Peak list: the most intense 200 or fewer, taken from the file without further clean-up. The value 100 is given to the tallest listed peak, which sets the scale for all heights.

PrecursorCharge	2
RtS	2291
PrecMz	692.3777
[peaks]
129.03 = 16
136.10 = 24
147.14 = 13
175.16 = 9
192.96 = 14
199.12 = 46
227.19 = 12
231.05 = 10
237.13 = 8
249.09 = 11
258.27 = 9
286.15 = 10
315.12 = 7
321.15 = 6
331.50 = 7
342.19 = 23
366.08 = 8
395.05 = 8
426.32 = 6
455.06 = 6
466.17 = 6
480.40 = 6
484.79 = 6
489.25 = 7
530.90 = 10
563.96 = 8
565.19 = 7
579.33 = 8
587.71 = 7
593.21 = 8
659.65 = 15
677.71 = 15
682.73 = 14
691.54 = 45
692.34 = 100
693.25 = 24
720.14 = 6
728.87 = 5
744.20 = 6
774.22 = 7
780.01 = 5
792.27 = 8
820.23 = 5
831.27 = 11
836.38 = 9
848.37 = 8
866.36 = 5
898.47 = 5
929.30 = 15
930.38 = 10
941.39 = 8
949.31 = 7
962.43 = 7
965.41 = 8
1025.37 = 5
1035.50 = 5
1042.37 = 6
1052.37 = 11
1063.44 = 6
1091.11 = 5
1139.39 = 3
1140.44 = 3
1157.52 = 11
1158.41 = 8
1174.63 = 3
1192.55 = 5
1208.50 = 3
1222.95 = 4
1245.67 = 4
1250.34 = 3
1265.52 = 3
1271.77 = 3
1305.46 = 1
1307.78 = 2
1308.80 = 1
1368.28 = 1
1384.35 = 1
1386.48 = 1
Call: IIDLHKQLTESS
Reliability: 0.99
Modifications: none
Theoretical neutral mass: 1382.7405 Da
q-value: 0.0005
Order not fixed by the main ion series: K6-Q7, L8-E10
Matched peaks: 192.96 y2; 792.27 y7; 929.30 y8; 1042.37 y9; 1157.52 y10; 579.33 y10^2; 227.19 b2; 342.19 b3; 455.06 b4; 848.37 b7; 1139.39 y10-H2O; 1140.44 y10-NH3; 1174.63 b10-NH3; 199.12 a2; 930.38 y8 M+1; 1158.41 y10 M+1

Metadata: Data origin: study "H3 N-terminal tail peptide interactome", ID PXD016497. Sample source (organism): Xenopus laevis. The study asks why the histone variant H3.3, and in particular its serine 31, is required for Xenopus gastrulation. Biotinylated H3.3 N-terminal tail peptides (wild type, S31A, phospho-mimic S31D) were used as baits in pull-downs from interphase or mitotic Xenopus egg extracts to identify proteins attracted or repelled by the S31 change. Recorded for this sample: material: egg extract; extract: biotinylated H3.3 N-terminal tail peptide pull-down, streptavidin beads. The peptides come from proteins digested with trypsin. Mass spectrometer: Orbitrap Fusion. Fragmentation method: HCD. Fragment masses are of low resolution, good to about 0.5 m/z.